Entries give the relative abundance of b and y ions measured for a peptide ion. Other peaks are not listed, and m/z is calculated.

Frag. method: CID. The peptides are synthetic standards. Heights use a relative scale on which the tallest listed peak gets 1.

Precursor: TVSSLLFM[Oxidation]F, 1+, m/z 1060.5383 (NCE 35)
313.122 0.03 <y2>
460.190 0.21 <y3>
488.271 0.01 <b5>
573.274 0.16 <y4>
601.356 0.14 <b6>
686.358 0.08 <y5>
748.424 0.32 <b7>
773.390 0.12 <y6>
860.422 0.25 <y7>
895.459 1.00 <b8>

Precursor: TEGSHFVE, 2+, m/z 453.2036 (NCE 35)
148.060 0.18 <y1>
231.098 0.44 <b2>
247.129 0.08 <y2>
288.119 0.01 <b3>
330.143 0.02 <b6++>
338.158 0.01 <y6++>
375.151 0.06 <b4>
379.677 0.15 <b7++>
394.197 0.16 <y3>
402.680 0.02 <y7++>
512.210 0.03 <b5>
531.256 0.02 <y4>
618.288 0.01 <y5>
659.278 0.09 <b6>
675.310 1.00 <y6>
758.347 0.52 <b7>
804.352 0.02 <y7>

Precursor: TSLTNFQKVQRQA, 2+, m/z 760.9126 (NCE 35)
302.171 0.02 <b3>
374.215 0.29 <y3>
403.219 0.06 <b4>
429.251 0.03 <y7++>
460.745 0.01 <b8++>
502.273 0.75 <y4>
502.785 0.19 <y8++>
510.280 0.03 <b9++>
517.262 0.05 <b5>
559.807 0.23 <y9++>
574.309 0.04 <b10++>
601.342 1.00 <y5>
610.331 0.33 <y10++>
652.359 0.53 <b11++>
664.330 0.10 <b6>
666.873 0.51 <y11++>
710.389 0.24 <y12++>
716.389 0.82 <b12++>
729.437 0.86 <y6>
792.389 0.08 <b7>
857.495 0.57 <y7>
920.484 0.08 <b8>
1004.564 0.51 <y8>
1019.552 0.40 <b9>
1118.607 0.41 <y9>
1147.611 0.19 <b10>
1219.654 0.19 <y10>
1303.712 0.06 <b11>
1332.738 0.02 <y11>

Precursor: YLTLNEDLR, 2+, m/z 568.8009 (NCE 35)
175.119 0.02 <y1>
277.155 0.22 <b2>
288.203 0.28 <y2>
378.202 0.11 <b3>
403.230 0.06 <y3>
430.727 0.08 <y7++>
487.269 0.03 <y8++>
491.286 0.05 <b4>
532.273 0.08 <y4>
605.329 0.02 <b5>
646.315 0.31 <y5>
734.372 0.02 <b6>
759.400 0.21 <y6>
849.399 0.16 <b7>
860.447 1.00 <y7>
962.483 0.02 <b8>
973.531 0.02 <y8>

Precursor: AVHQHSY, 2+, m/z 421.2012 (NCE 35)
171.113 0.05 <b2>
182.081 0.15 <y1>
269.113 0.26 <y2>
287.148 0.05 <b5++>
308.172 0.18 <b3>
330.664 0.31 <b6++>
336.148 1.00 <y5++>
385.683 0.09 <y6++>
406.172 0.25 <y3>
436.230 0.03 <b4>
534.231 0.10 <y4>
573.289 0.23 <b5>
660.321 0.06 <b6>
671.290 0.21 <y5>

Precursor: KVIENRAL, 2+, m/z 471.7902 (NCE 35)
203.139 0.10 <y2>
228.171 0.18 <b2>
292.674 0.03 <b5++>
341.255 0.38 <b3>
358.208 0.94 <y6++>
359.240 0.53 <y3>
406.243 1.00 <b7++>
407.743 0.18 <y7++>
584.340 0.37 <b5>
602.326 0.04 <y5>
715.410 0.35 <y6>
740.441 0.04 <b6>
811.478 0.59 <b7>
814.478 0.13 <y7>

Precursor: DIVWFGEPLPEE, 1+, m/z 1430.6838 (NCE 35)
514.266 0.02 <b4>
584.293 0.46 <y5>
661.334 0.05 <b5>
713.335 0.03 <y6>
718.356 0.01 <b6>
770.357 0.19 <y7>
847.398 0.29 <b7>
917.425 0.21 <y8>
944.451 0.09 <b8>
1057.535 1.00 <b9>
1103.504 0.38 <y9>
1154.588 0.02 <b10>
1202.573 0.06 <y10>
1283.631 0.31 <b11>

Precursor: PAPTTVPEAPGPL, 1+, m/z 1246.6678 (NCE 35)
367.198 0.01 <b4>
383.229 0.19 <y4>
454.266 0.07 <y5>
567.314 0.13 <b6>
664.366 0.04 <b7>
680.361 1.00 <y7>
779.430 0.06 <y8>
793.409 0.07 <b8>
864.446 0.66 <b9>
880.477 0.02 <y9>
961.499 0.03 <b10>
1018.520 0.07 <b11>
1078.578 0.34 <y11>
1115.573 0.03 <b12>
1149.615 0.01 <y12>